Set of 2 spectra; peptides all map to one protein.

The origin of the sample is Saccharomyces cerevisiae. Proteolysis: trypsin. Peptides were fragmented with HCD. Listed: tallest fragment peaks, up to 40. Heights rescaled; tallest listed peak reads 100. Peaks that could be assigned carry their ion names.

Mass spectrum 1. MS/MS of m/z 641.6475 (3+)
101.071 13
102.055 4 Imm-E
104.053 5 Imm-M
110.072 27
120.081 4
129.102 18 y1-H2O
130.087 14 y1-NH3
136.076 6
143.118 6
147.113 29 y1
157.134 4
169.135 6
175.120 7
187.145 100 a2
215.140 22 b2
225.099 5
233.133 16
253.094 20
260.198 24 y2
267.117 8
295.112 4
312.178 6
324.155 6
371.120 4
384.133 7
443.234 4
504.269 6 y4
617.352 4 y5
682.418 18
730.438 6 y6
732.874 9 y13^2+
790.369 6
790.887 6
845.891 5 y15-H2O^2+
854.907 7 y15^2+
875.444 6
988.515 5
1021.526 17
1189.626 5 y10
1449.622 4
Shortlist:
  TLEDGSMDTDKLIEDIK | very strong, 99%

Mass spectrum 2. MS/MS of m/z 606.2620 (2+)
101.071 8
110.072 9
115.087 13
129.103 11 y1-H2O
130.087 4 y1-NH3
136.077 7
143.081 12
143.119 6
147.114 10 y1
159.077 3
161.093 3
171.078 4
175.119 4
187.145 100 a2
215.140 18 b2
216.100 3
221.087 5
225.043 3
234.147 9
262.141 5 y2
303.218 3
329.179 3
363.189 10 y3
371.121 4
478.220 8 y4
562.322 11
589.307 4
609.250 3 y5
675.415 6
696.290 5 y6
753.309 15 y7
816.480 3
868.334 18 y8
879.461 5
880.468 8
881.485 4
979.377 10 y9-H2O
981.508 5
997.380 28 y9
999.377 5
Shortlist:
  TLEDGSMDTDK | very strong, 99%

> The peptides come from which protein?
Ubiquinone biosynthesis monooxygenase COQ6, mitochondrial (COQ6, P53318).

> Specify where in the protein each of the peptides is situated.
TLEDGSMDTDK (303-313), TLEDGSMDTDKLIEDIK (303-319).

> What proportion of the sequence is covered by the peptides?
17 of 479 amino acid residues (4%).